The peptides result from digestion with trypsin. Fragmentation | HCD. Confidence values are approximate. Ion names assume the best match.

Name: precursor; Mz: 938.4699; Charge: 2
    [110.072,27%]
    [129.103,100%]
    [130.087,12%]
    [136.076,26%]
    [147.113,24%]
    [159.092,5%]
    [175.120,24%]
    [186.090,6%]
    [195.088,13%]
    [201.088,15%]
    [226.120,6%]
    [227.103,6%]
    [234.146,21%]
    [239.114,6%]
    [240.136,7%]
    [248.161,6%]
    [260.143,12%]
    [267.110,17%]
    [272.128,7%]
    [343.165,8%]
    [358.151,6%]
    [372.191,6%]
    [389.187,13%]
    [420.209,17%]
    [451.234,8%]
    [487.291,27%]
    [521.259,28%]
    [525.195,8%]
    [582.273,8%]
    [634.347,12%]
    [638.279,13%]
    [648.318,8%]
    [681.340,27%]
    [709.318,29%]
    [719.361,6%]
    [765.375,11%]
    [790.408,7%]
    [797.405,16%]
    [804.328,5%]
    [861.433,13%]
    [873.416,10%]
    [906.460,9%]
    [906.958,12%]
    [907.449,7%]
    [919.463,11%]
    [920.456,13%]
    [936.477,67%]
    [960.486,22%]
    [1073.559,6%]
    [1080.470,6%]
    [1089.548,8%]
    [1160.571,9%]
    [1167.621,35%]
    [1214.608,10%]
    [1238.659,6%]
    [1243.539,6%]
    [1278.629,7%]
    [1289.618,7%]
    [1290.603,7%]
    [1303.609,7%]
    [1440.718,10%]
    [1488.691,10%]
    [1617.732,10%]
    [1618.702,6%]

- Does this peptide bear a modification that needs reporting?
  None.

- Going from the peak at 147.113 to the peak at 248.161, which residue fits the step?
  Delta = 101.048; match: threonine (T) (residue mass 101.048).

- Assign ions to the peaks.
  y1 +K 147.113
y2 +T 248.161
y5 +PAA 487.291
y11 1167.621
y12 +A 1238.659
b2 +HE 267.110
b4 +EE 525.195
b5 +L 638.279
b6 +A 709.318
y1-H2O 129.103
y1-NH3 130.087
y16-NH3++ 861.433
a2 239.114
int PAA 240.136
int PPQQ 451.234
int PPQQM 582.273
int PPQQMV 681.340
immonium H 110.072

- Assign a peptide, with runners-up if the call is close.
  HEEELAPPQQMVPAATK (very high)

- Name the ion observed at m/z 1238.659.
  m/z 1238.659: y12, the last 12 residues (APPQQMVPAATK), charge 1+.